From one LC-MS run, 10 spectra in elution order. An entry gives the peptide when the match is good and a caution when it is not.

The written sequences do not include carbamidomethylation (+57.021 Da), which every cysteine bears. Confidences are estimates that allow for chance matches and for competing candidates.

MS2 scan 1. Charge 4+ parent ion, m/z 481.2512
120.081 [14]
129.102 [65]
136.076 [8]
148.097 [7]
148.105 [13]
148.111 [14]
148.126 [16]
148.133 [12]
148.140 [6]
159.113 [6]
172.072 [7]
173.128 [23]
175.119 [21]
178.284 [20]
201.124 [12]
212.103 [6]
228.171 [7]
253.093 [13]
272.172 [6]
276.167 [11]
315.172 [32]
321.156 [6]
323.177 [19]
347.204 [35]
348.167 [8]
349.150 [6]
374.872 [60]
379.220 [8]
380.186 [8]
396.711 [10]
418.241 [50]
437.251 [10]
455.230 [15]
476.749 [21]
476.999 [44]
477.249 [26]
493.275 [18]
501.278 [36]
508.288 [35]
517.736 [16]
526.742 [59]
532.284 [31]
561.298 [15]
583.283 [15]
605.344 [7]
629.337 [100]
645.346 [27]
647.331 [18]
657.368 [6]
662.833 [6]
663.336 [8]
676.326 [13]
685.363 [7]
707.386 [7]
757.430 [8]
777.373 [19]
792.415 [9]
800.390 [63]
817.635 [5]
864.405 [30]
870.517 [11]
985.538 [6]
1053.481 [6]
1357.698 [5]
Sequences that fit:
1. SLRSGPSDHDLKPNAATR - confident, 99%
Error: -0.5 ppm
Bonds covered: 14 of 17
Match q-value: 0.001
Assignments:
  629.337 y6
  800.390 b8
  374.872 y10^3
  526.742 b10^2
  418.241 y4
  476.999 precursor-NH3^4
  501.278 b5
  347.204 y3
  315.172 y6^2
  532.284 y5
  477.249 precursor-NH3^4 isotope
  173.128 a2
  175.119 y1
  476.749 precursor-H2O^4
  647.331 b12^2
  493.275 y9^2
  517.736 b10-H2O^2
  583.283 b11^2
  253.093 internal DH
  201.124 b2
  276.167 y2
  870.517 y8
  663.336 y12^2 isotope
  379.220 y7^2
  757.430 y7
  685.363 b7
  657.368 a7
  662.833 y12^2
  985.538 y9
  212.103 internal PN

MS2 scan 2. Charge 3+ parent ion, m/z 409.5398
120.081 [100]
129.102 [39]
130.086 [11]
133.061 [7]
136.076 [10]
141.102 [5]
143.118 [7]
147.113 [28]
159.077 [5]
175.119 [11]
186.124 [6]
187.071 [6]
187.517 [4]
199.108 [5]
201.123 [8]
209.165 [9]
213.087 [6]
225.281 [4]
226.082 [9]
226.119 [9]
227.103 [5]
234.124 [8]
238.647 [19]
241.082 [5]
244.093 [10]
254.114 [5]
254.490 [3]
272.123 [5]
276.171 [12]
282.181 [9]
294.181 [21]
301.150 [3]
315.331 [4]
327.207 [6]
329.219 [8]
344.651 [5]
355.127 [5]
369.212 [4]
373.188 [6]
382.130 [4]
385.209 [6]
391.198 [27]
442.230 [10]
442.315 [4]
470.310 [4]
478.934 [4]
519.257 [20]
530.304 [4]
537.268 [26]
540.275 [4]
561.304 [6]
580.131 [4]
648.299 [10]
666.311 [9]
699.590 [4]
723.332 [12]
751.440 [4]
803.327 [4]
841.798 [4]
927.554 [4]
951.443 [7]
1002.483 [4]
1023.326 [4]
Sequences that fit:
1. FKDLGEENFK - confident, 99%
Error: -0.3 ppm
Bonds covered: 8 of 9
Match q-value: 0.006
Assignments:
  120.081 immonium F
  129.102 y1-H2O
  147.113 y1
  391.198 b3
  537.268 y4
  294.181 y2
  519.257 y4-H2O
  723.332 y6
  276.171 b2
  130.086 y1-NH3
  648.299 y5-H2O
  244.093 internal EN
  226.082 internal EN-H2O
  666.311 y5
  951.443 y8
  187.071 internal GE
  373.188 b3-H2O
  561.304 b5
  159.077 internal GE-CO
  540.275 y9^2

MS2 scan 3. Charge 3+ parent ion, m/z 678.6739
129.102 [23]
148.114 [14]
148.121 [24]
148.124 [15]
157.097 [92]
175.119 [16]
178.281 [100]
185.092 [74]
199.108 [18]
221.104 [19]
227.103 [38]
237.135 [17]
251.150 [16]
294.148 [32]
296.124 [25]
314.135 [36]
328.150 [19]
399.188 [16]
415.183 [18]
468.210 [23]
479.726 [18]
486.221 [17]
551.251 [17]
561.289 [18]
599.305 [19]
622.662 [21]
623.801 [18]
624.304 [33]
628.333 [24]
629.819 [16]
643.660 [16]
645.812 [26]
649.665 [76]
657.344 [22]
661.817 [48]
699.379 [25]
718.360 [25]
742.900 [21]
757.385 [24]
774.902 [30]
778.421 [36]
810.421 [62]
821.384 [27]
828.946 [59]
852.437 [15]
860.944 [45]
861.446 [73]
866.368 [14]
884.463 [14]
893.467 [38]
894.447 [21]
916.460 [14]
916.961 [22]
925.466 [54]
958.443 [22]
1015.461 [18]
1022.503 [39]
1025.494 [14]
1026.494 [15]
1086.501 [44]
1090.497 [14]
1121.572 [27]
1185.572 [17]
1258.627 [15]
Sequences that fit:
1. SPETALLHVAGHGNVEQM[Oxidation]K - confident, 99%
Error: -0.1 ppm
Bonds covered: 14 of 18
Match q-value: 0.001
Assignments:
  157.097 a2
  649.665 y18^3
  185.092 b2
  861.446 y16^2 isotope
  810.421 y15^2
  828.946 y16-CH4SO^2
  925.466 y17^2
  661.817 y12^2
  860.944 y16^2
  1086.501 y10
  1022.503 y10-CH4SO
  227.103 internal PE
  893.467 y17-CH4SO^2
  778.421 y15-CH4SO^2
  314.135 b3
  294.148 y2
  774.902 y14^2
  821.384 y7
  1121.572 y11-CH4SO
  718.360 y13^2
  296.124 b3-H2O
  757.385 y7-CH4SO
  468.210 b5-H2O
  129.102 y1-H2O
  657.344 precursor-CH4SO^3
  958.443 y8
  916.961 y17-NH3^2
  742.900 y14-CH4SO^2
  894.447 y8-CH4SO
  599.305 b6
  328.150 internal PET
  415.183 b4
  199.108 internal PE-CO
  479.726 y8^2
  1015.461 y9
  486.221 b5
  551.251 y4
  237.135 internal HV
  1185.572 y11
  251.150 internal LH
  399.188 internal PETA
  629.819 y12-CH4SO^2
  852.437 y16-NH3^2
  1258.627 y12-CH4SO
  916.460 y17-H2O^2

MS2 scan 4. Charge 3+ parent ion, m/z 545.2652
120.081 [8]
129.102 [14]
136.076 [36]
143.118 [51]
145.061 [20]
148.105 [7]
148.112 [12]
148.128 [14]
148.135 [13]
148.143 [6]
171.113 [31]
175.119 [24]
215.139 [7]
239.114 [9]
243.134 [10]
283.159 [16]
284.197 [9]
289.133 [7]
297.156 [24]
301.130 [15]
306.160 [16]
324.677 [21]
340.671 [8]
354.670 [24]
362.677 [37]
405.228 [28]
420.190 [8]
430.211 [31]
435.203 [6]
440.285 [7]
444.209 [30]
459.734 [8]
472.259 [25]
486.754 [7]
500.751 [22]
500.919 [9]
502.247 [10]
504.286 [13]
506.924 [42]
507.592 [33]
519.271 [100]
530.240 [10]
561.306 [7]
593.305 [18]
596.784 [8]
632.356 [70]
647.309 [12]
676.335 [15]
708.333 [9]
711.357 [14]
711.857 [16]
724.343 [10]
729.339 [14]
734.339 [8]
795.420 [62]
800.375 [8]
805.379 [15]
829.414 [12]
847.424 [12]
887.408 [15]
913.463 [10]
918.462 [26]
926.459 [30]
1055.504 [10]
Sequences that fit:
1. DPKTHEMYLNVMR - confident, 99%
Error: -0.9 ppm
Bonds covered: 12 of 12
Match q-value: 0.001
Assignments:
  519.271 y4
  632.356 y5
  795.420 y6
  506.924 y12^3
  136.076 immonium Y
  926.459 y7
  405.228 y3
  175.119 y1
  354.670 b6^2
  593.305 internal PKTHE
  306.160 y2
  711.857 y11^2 isotope
  711.357 y11^2
  647.309 y10^2
  502.247 y4-NH3
  1055.504 y8
  724.343 internal PKTHEM
  708.333 b6
  420.190 b7^2
  596.784 y9^2
  289.133 y2-NH3

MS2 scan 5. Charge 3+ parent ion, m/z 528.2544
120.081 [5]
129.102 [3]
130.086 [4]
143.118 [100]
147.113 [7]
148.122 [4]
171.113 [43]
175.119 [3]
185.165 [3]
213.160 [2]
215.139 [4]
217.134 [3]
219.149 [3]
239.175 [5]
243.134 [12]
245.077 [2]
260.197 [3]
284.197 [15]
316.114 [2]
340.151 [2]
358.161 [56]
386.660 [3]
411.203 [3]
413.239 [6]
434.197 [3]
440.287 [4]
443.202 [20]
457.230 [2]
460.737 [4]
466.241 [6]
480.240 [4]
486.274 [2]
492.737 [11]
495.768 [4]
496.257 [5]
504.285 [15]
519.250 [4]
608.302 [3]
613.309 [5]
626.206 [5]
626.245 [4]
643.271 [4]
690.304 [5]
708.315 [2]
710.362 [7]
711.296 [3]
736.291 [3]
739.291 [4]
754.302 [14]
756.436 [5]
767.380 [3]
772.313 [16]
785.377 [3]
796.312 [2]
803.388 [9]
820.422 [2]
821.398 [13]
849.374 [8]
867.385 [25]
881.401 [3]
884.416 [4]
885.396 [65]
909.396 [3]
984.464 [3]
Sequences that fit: unassigned

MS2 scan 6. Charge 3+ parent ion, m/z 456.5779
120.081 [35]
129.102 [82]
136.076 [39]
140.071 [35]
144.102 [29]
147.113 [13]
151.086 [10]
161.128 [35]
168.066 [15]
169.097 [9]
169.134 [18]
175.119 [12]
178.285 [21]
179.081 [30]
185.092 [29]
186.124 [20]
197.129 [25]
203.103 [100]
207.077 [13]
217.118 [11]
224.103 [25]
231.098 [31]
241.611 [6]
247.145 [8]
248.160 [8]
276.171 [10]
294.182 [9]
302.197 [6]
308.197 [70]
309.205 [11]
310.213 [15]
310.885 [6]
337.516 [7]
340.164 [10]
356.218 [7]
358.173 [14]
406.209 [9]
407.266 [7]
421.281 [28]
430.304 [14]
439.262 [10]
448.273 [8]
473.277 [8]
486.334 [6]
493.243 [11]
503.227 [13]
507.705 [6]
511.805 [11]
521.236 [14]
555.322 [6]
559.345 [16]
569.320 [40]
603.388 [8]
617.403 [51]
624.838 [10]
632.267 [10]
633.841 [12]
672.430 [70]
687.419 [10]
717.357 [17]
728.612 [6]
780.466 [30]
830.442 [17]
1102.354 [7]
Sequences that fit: not identified

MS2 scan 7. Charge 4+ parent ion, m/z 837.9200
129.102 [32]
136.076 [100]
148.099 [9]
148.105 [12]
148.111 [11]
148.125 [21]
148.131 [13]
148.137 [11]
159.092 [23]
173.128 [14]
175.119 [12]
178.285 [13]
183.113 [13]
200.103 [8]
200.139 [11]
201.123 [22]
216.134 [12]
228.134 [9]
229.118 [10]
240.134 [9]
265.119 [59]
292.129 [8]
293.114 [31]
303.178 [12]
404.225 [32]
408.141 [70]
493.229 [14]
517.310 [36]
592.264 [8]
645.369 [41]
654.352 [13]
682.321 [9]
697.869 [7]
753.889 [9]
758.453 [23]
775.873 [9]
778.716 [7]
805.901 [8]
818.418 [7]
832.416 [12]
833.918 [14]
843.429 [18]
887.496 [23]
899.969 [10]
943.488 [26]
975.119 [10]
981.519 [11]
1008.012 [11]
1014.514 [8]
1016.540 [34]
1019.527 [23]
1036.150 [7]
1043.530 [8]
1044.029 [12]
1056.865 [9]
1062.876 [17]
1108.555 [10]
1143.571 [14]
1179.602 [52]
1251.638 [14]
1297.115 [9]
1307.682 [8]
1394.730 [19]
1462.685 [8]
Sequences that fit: unidentified

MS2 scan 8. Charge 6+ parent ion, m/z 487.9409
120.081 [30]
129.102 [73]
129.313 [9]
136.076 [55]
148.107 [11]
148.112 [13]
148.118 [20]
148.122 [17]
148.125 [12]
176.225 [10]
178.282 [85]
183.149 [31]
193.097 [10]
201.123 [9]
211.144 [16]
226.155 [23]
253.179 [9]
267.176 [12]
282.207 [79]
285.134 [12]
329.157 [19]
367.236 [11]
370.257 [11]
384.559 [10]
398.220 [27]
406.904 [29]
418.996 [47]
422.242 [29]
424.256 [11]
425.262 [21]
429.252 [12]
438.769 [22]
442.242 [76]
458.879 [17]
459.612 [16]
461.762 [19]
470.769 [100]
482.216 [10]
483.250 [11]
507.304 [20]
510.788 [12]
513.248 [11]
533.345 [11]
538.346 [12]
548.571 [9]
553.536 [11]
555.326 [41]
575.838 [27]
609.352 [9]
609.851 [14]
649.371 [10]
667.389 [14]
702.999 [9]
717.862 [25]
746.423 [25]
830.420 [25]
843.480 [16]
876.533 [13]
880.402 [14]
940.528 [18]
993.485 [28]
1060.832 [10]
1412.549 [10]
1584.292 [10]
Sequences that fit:
1. LFHIDFGYILGRDPKPLPPPM[Oxidation]KLNK - probable, 90%
Error: +0.9 ppm
Bonds covered: 8 of 24
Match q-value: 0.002
Assignments:
  470.769 y8^2
  442.242 internal LGRD
  129.102 y1-H2O
  136.076 immonium Y
  120.081 immonium F
  422.242 y7^2
  993.485 b8
  575.838 y10^2
  398.220 b3
  746.423 y6
  830.420 b7
  438.769 y8-CH4SO^2
  329.157 internal GRD
  940.528 y8
  843.480 y7
  876.533 y8-CH4SO
  533.345 internal PKPLP
  513.248 internal FHID
  649.371 y5

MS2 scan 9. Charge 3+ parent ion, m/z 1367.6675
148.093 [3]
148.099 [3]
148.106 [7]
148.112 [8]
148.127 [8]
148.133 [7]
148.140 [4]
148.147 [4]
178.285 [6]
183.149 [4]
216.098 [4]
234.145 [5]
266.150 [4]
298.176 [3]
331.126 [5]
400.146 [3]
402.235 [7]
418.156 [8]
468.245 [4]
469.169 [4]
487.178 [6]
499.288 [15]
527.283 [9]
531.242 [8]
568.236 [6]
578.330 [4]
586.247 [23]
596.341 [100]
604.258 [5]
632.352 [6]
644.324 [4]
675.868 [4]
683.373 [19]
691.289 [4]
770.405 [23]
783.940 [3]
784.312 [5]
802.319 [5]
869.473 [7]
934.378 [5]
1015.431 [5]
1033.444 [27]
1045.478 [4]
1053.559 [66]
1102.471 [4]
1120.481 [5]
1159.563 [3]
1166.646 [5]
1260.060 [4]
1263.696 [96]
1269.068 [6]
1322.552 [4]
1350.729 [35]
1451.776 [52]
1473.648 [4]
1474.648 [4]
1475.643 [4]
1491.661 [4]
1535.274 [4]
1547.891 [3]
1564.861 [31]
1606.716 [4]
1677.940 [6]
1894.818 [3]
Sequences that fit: not identified

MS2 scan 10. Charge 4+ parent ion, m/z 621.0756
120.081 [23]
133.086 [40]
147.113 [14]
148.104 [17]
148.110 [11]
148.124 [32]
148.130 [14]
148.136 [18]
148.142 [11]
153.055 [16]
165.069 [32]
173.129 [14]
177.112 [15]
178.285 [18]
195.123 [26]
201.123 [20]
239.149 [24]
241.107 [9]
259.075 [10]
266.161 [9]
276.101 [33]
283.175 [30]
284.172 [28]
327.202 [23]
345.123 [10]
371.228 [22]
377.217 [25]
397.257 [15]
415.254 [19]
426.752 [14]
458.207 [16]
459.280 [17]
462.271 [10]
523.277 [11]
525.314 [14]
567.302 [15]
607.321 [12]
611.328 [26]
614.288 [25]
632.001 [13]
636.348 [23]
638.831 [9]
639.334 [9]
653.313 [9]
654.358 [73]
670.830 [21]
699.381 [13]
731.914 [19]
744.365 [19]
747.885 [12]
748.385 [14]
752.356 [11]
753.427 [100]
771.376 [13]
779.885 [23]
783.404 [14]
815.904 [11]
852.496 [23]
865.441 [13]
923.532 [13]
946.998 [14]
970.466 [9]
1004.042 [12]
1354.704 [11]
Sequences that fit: unknown

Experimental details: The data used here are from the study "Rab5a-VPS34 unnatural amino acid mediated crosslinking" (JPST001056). Sample organism: Homo sapiens. Recombinant Rab5a(Q79L, S84BrCO6K)-GTP incubated with VPS34 or complex II; crosslinked product excised from SDS-PAGE gel (~126 kDa), in-gel digested; LC-MS/MS on Orbitrap Fusion Lumos for crosslink identification. Conditions of this sample: material: SDS-PAGE gel band of crosslinked product (~126 kDa); treatment: crosslinking with Rab5a(Q79L)-GTP carrying BrCO6K at position 84; crosslinking partner: VPS34 alone. The protease used was trypsin. MS/MS acquired on Orbitrap Fusion Lumos.